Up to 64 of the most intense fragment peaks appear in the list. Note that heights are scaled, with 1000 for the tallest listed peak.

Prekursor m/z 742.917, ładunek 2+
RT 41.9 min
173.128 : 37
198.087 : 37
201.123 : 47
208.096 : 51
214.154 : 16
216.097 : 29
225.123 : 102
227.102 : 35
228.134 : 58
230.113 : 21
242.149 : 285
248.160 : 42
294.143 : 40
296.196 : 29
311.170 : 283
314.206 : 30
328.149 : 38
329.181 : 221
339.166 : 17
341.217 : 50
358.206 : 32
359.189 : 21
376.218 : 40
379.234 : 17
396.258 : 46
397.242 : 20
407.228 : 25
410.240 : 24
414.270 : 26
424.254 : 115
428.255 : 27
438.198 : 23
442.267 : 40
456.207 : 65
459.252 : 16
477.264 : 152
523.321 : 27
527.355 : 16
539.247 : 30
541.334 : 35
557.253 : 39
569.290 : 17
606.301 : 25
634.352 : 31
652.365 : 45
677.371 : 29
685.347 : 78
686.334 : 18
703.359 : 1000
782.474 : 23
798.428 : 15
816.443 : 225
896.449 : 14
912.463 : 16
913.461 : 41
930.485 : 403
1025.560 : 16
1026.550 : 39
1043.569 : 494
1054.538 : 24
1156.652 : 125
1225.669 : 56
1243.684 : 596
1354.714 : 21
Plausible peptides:
1. LQSILNLPETQTK (99%)
Mods: none
Share of listed intensity explained: 91%
Cleavages seen: 10 of 12
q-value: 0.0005
Precursor neutral mass: 1483.819 Da
Peptide ends: one end was not made by the enzyme
Order taken from the database: L1-Q2, T12-K13
Fragment assignments:
173.128: SI-CO internal
198.087: QS-H2O internal
201.123: SI internal
214.154: a_2
216.097: QS internal
225.123: b_2-NH3
227.102: PE internal
228.134: LN internal
230.113: TQ internal
242.149: b_2
248.160: y_2
296.196: SIL-H2O internal
311.170: b_3-H2O
314.206: SIL internal
328.149: PET internal
329.181: b_3
341.217: ILN internal
358.206: y_3-H2O
359.189: y_3-NH3
376.218: y_3
414.270: a_4
424.254: b_4-H2O
442.267: b_4
456.207: PETQ internal
459.252: y_4-H2O
477.264: y_4
557.253: PETQT internal
606.301: y_5
652.365: b_6-NH3
677.371: y_12-H2O 2+
685.347: y_6-H2O
686.334: y_6-NH3
703.359: y_6
782.474: b_7
798.428: y_7-H2O
816.443: y_7
913.461: y_8-NH3
930.485: y_8
1025.560: y_9-H2O
1026.550: y_9-NH3
1043.569: y_9
1156.652: y_10
1225.669: y_11-H2O
1243.684: y_11
1354.714: y_12-NH3

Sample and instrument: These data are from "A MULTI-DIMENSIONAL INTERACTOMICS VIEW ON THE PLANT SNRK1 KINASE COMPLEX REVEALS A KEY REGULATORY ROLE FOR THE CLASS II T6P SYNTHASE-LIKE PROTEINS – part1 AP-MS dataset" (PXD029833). Sample origin: Arabidopsis thaliana. The proteins had been digested by trypsin.